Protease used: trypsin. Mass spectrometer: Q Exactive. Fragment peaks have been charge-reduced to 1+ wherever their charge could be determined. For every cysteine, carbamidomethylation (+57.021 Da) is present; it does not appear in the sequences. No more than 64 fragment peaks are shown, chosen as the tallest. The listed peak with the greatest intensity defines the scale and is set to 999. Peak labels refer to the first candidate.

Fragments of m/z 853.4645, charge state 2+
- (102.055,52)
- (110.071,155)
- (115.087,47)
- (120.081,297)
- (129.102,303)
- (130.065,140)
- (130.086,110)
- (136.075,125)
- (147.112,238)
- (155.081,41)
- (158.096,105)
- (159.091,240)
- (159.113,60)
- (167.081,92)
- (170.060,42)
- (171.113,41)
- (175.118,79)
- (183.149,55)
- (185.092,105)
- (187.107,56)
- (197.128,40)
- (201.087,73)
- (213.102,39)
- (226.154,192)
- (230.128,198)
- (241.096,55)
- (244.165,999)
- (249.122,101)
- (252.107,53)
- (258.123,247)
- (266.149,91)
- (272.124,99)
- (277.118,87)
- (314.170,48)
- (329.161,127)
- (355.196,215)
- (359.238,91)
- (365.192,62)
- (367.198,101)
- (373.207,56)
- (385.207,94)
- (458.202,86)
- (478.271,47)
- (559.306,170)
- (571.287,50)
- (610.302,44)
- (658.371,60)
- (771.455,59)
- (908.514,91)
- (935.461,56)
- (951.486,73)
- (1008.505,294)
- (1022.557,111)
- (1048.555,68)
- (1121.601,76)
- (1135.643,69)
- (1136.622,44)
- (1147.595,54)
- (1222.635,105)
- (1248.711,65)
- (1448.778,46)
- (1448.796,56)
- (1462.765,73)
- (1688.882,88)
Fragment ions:
147.112  y1 +K
244.165  y2 +P
373.207  y3 +E
559.306  y5 +SV
658.371  y6 +V
771.455  y7 +L
908.514  y8 +H
1022.557  y9 +N
1135.643  y10 +L
1448.796  y13 +AEL
258.123  b2 +WA
329.161  b3 +A
458.202  b4 +E
571.287  b5 +L
935.461  b8 +LNH
1048.555  b9 +L
1462.765  b13
129.102  y1-H2O
130.086  y1-NH3
226.154  y2-H2O
355.196  y3-H2O
230.128  a2
159.113  VS-CO internal
187.107  VS internal
201.087  AE internal
252.107  NH internal
272.124  AAE internal
314.170  AEL internal
365.192  LNH internal
385.207  AAEL internal
102.055  imm. E
110.071  imm. H
159.091  imm. W
Candidate: WAAELLNHLVSVEPK - 0.99
Modified residues: none
Error: -3.2 ppm
Intensity explained: 63%
Measured neutral mass: 1704.914 Da